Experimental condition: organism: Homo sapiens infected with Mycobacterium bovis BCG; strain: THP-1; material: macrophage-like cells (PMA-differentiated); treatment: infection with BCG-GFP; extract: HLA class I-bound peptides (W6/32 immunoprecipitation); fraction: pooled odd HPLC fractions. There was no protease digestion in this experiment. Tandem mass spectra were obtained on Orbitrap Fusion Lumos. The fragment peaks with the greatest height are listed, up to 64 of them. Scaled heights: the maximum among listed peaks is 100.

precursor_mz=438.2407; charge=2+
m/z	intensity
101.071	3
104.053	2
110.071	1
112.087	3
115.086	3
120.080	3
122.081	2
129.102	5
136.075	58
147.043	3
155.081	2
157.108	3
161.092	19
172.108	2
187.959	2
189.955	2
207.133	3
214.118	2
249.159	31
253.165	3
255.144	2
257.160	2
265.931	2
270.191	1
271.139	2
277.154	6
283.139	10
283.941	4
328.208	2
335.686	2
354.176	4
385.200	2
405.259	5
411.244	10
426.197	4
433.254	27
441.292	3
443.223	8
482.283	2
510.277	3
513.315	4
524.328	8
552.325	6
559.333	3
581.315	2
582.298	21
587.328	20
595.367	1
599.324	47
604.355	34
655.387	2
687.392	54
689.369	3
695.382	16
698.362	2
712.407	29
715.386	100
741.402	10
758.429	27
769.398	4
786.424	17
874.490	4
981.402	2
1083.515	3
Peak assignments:
* 161.092 = y2
* 443.223 = y5
* 599.324 = y6
* 712.407 = y7
* 277.154 = b2
* 433.254 = b3
* 587.328 = b5
* 715.386 = b6
* 786.424 = b7
* 271.139 = y3-18
* 426.197 = y5-17
* 582.298 = y6-17
* 695.382 = y7-17
* 698.362 = b6-17
* 769.398 = b7-17
* 385.200 = b7-17^2+
* 249.159 = a2
* 405.259 = a3
* 559.333 = a5
* 687.392 = a6
* 758.429 = a7
* 155.081 = internal-PG
* 270.191 = internal-LR
* 283.139 = internal-PGQ
* 354.176 = internal-PGQA
* 101.071 = Imm-Q
* 112.087 = Imm-R-17
* 136.075 = Imm-Y
Peptide call: YLRPGQAA
How sure: firm, 99%
Next best: none
Monoisotopic mass: 874.4661 Da | Bond coverage: 6 of 7 | Source protein: Integrin beta-2 (ITGB2, P05107) | Order not shown by the fragments: P4-G5